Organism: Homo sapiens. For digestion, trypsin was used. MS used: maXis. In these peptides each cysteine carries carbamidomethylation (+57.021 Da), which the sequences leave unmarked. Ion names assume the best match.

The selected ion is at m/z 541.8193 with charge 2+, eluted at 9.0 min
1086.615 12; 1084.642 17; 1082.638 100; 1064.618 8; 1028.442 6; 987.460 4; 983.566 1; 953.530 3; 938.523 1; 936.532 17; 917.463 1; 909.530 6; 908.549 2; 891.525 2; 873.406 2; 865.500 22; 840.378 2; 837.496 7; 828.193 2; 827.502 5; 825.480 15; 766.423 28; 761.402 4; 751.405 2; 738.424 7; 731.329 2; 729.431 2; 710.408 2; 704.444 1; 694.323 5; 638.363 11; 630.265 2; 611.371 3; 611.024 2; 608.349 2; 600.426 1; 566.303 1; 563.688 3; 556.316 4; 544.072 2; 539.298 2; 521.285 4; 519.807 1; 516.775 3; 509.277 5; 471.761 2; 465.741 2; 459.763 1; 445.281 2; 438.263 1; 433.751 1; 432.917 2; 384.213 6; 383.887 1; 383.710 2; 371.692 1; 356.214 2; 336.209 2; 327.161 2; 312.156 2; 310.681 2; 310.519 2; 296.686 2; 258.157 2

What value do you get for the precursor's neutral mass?
1081.624 Da, the result of (m/z minus 1.00728) times 2.

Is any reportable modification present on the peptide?
No, none.

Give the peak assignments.
258.157: b2
310.681: b6-H2O²⁺
383.710: b7²⁺
445.281: y4
459.763: b9-H2O²⁺
509.277: internal-PPSVQ
521.285: b5-H2O
539.298: b5
638.363: b6
710.408: y7-H2O
738.424: a7
766.423: b7
825.480: y8
837.496: a8
865.500: b8
936.532: b9
1082.638: precursor

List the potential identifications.
TRPPSVQVAK - 99%

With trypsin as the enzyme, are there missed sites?
No, none.

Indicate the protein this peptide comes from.
HLA class II histocompatibility antigen, DM beta chain (HLA-DMB, P28068), residues 112 to 121.

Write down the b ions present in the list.
b2, b5, b6, b7, b8 and b9.

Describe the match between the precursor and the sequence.
The mass error is -0.3 ppm, as the calculated m/z is 541.8195.